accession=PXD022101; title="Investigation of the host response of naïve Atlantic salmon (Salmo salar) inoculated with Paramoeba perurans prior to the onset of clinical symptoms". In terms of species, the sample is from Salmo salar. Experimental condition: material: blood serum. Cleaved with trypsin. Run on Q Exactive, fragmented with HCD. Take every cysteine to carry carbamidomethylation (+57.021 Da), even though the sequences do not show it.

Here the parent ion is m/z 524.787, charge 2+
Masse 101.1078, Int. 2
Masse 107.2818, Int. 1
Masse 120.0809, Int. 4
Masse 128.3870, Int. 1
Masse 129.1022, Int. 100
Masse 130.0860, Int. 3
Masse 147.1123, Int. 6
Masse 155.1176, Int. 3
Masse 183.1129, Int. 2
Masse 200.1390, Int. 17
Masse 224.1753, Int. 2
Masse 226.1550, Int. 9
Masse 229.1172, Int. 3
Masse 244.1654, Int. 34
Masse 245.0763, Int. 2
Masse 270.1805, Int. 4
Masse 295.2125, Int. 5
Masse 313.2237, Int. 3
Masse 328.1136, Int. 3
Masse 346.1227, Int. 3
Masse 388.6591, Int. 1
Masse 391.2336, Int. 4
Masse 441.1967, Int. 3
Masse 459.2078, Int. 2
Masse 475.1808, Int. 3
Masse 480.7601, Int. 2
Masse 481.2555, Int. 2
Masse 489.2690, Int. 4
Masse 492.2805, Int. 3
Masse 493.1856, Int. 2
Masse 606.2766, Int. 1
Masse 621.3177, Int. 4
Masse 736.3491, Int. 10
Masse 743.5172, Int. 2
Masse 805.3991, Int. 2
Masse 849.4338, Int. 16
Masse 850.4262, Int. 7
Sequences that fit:
* AKIDETFPK 99%
Modifications: none | Formula: C48H77N11O15 | Theoretical neutral mass: 1047.5601 Da | Matched intensity: 87% | From protein: Apolipoprotein C-I (apoc1, A0A1S3N6L4) | Location: 78-86 | Species: Salmo salar | Measured neutral mass: 1047.559 Da
Marked peaks:
- 147.1123: y1
- 244.1654: y2
- 391.2336: y3
- 492.2805: y4
- 621.3177: y5
- 736.3491: y6
- 849.4338: y7
- 489.2690: y8++
- 200.1390: b2
- 313.2237: b3
- 129.1022: y1-H2O
- 130.0860: y1-NH3
- 226.1550: y2-H2O
- 183.1129: b2-NH3
- 295.2125: b3-H2O
- 229.1172: internal-ID
- 245.0763: internal-DE
- 328.1136: internal-DET-H2O
- 346.1227: internal-DET
- 459.2078: internal-IDET
- 101.1078: immonium K
- 120.0809: immonium F